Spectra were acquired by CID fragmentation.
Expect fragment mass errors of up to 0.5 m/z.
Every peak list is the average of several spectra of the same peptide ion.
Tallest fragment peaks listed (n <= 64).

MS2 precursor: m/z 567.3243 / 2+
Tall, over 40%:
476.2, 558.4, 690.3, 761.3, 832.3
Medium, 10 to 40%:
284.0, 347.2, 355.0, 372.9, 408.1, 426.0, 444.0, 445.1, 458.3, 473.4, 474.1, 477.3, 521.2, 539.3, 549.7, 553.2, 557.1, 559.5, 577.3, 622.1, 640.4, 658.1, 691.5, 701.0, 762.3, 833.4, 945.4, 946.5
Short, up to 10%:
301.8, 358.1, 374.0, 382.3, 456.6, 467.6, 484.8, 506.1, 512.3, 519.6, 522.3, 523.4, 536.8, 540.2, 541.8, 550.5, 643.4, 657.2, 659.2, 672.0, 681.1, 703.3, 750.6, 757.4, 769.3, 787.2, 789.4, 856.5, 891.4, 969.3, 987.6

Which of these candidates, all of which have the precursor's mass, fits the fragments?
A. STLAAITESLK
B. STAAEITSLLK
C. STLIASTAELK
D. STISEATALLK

Answer: A

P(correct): 0.99
Fragment matches: 558.4 -> p-H2O^2 | 761.3 -> y_7 | 690.3 -> y_6 | 832.3 -> y_8 | 476.2 -> y_4 | 945.4 -> y_9 | 762.3 -> y_7 M+1 | 473.4 -> y_9^2 | 557.1 -> b_6 | 444.0 -> b_5 | 658.1 -> b_7 | 539.3 -> b_6-H2O | 372.9 -> b_4 | 833.4 -> y_8 M+1 | 347.2 -> y_3 | 426.0 -> b_5-H2O | 284.0 -> b_3-H2O | 946.5 -> y_9 M+1 | 577.3 -> y_5 | 477.3 -> y_4 M+1 | 355.0 -> b_4-H2O | 445.1 -> b_5 M+1 | 787.2 -> b_8 | 659.2 -> b_7 M+1 | 301.8 -> b_3 | 374.0 -> b_4 M+1 | 540.2 -> b_6-H2O M+1 | 969.3 -> b_10-H2O | 769.3 -> b_8-H2O